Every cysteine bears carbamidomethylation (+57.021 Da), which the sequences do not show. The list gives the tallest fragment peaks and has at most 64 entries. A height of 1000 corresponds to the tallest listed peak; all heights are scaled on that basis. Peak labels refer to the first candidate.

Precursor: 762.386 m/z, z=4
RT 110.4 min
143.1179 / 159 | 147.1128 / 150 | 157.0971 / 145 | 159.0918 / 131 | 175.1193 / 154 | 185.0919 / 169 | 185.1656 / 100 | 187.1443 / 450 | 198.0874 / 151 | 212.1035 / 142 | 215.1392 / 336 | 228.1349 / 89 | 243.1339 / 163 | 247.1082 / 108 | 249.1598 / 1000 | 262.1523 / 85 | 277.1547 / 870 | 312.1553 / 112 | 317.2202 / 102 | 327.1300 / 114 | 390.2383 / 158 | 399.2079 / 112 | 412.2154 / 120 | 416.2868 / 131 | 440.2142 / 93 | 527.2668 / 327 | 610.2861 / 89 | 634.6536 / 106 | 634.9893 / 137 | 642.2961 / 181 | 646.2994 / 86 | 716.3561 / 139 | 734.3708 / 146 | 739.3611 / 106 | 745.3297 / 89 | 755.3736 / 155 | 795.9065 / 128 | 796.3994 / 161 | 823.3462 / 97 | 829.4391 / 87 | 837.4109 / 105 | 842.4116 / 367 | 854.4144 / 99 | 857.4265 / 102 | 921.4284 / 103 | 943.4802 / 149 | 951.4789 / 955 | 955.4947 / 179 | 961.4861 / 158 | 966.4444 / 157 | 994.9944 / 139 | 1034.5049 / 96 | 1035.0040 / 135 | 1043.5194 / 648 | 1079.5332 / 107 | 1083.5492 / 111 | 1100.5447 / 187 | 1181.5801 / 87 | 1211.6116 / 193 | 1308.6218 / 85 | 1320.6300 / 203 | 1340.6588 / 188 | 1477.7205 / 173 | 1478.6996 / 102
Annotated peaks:
mz,ion
175.12,y1 +R
262.15,y2 +S
399.21,y3 +H
527.27,y4 +Q
642.30,y5 +N(deam)
755.37,y6 +L
842.41,y7 +S
955.49,y8 +L
1083.55,y9 +Q
1211.61,y10 +Q
1340.66,y11 +E
1477.72,y12 +H
739.36,y12++
795.91,y13++ +L
951.48,y16++ +PVD
634.65,y16+++
994.99,y17++ +S
1043.52,y18++ +P
1100.54,y19++ +N
277.15,b2 +LY
390.24,b3 +L
734.37,b7
1034.50,y18-H2O++
1035.00,y18-NH3++
1320.63,y24-NH3++
716.36,b7-H2O
829.44,b8-H2O
943.48,b9-H2O
249.16,a2
157.10,int PS-CO
185.09,int PS
212.10,int NP
215.14,int LE-CO
228.13,int IN
243.13,int LE
312.16,int PVD
634.99,y16+++ M+1
Best match: LYLEGTGINPSPVDLHEQQLSLN(deam)QHSR (prob. 98%)
Molecular formula: C132H208N38O45; Theoretical neutral mass: 3045.5156 Da; Matched intensity: 72%; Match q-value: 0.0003; Protein: NAD kinase 2, mitochondrial (Nadk2, Q1HCL7); Taxon: Rattus norvegicus; Order taken from the database: L1-Y2, E4-G7, P12-D14

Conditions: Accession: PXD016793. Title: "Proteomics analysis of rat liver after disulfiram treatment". Sampled organism(s): Rattus norvegicus. Sample conditions: strain: Sprague-Dawley; material: liver; treatment: disulfiram; dose: 100 mg/kg body weight; medium: standard diet; time: 12 weeks. The proteins underwent trypsin digestion. Spectra were acquired by HCD fragmentation; the instrument was Q Exactive.